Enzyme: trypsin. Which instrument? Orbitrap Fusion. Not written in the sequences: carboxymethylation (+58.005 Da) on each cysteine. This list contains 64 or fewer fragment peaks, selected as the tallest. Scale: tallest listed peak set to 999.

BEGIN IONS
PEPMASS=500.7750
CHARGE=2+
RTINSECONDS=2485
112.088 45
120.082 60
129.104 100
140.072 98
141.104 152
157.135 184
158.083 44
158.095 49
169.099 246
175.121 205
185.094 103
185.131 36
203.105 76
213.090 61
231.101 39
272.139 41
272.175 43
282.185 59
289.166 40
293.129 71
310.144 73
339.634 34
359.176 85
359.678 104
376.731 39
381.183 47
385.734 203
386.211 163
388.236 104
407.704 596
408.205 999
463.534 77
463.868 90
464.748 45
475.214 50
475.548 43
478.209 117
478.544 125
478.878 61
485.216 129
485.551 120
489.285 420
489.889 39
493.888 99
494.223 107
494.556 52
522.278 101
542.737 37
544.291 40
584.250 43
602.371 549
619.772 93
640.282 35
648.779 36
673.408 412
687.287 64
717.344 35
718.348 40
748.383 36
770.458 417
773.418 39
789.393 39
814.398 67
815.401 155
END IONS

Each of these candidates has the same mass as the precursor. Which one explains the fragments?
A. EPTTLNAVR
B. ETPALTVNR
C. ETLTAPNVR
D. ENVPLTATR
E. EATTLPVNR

B, i.e. ETPALTVNR. Matches (b and y ions) = 2 for A, 9 for B, 5 for C, 1 for D and 3 for E.

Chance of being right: 0.99
Peaks accounted for: imm R-17 at 112.088; y1-17 at 158.095; y1 at 175.121; a2 at 203.105; b2-18 at 213.090; b2 at 231.101; y2-17 at 272.139; int(PAL) at 282.185; y2 at 289.166; b3-18 at 310.144; y7-18^2 at 376.731; b4-18 at 381.183; y7^2 at 385.734; y3 at 388.236; y4 at 489.285; y5 at 602.371; y6 at 673.408; y7 at 770.458